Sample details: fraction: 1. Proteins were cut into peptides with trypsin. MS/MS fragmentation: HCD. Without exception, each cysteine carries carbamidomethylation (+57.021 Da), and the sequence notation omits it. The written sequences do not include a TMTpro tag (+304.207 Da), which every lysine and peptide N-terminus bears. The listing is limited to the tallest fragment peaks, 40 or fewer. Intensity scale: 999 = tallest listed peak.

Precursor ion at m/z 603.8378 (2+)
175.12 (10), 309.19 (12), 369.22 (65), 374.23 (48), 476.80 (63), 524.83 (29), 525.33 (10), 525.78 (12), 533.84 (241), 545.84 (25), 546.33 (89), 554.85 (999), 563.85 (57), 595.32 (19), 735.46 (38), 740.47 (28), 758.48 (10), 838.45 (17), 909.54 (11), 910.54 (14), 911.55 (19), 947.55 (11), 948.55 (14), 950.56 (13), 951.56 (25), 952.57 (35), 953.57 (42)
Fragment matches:
m/z 175.12: y1 +R
m/z 369.22: y3 +PP
m/z 525.33: y4 +R
m/z 735.46: y6 +PL
m/z 838.45: b4
m/z 740.47: b4-H3PO4
m/z 554.85: p-H3PO4 2+
m/z 595.32: p-NH3 2+
ID: S[+79.9663]PLRPPR (toss-up, 60%)
Measured neutral mass: 1205.661 Da